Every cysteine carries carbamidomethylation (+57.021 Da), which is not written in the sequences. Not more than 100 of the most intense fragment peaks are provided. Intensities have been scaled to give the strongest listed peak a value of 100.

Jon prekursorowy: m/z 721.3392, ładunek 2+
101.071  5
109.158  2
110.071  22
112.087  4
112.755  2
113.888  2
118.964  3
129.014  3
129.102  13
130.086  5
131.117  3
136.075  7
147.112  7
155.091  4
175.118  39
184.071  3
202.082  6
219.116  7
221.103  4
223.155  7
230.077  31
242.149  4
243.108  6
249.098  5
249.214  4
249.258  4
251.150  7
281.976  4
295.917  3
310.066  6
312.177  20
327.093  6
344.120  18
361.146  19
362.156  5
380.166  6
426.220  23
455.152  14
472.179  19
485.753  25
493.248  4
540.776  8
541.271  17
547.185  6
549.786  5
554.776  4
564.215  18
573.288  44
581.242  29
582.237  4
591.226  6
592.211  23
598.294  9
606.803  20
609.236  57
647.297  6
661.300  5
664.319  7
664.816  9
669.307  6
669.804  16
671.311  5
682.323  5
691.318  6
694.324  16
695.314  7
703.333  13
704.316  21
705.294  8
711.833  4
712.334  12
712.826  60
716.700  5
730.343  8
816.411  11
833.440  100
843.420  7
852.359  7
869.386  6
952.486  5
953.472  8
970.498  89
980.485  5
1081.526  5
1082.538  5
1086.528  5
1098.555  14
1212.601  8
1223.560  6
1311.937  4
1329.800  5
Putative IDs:
1. NDNQHLFFNHR [tentative, 50%]
2. NDNQHIFFNHR [tentative, 50%]
Fragment assignments, assuming the first: 175.118 (y1), 312.177 (y2), 426.220 (y3), 573.288 (y4), 833.440 (y6), 970.498 (y7), 485.753 (y7++), 1098.555 (y8), 549.786 (y8++), 1212.601 (y9), 606.803 (y9++), 664.319 (y10++), 230.077 (b2), 344.120 (b3), 472.179 (b4), 609.236 (b5), 869.386 (b7), 703.333 (y5-NH3), 816.411 (y6-NH3), 953.472 (y7-NH3), 1081.526 (y8-NH3), 541.271 (y8-NH3++), 598.294 (y9-NH3++), 327.093 (b3-NH3), 455.152 (b4-NH3), 591.226 (b5-H2O), 592.211 (b5-NH3), 704.316 (b6-H2O), 705.294 (b6-NH3), 852.359 (b7-NH3), 202.082 (a2), 581.242 (a5), 712.334 (precursor-H2O++), 712.826 (precursor-NH3++), 223.155 (internal HL-CO), 243.108 (internal NQ), 251.150 (internal HL), 380.166 (internal NQH), 493.248 (internal NQHL), 101.071 (Imm-Q), 110.071 (Imm-H), 112.087 (Imm-R-NH3), 664.816 (y10++ isotope), 1082.538 (y8-NH3 isotope)

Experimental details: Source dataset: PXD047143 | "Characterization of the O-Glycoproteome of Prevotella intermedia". Sample from Prevotella intermedia ATCC 25611 = DSM 20706. Conditions of this sample: strain: ATCC 25611. Proteins were subjected to digestion with trypsin. Recorded on Orbitrap Fusion Lumos.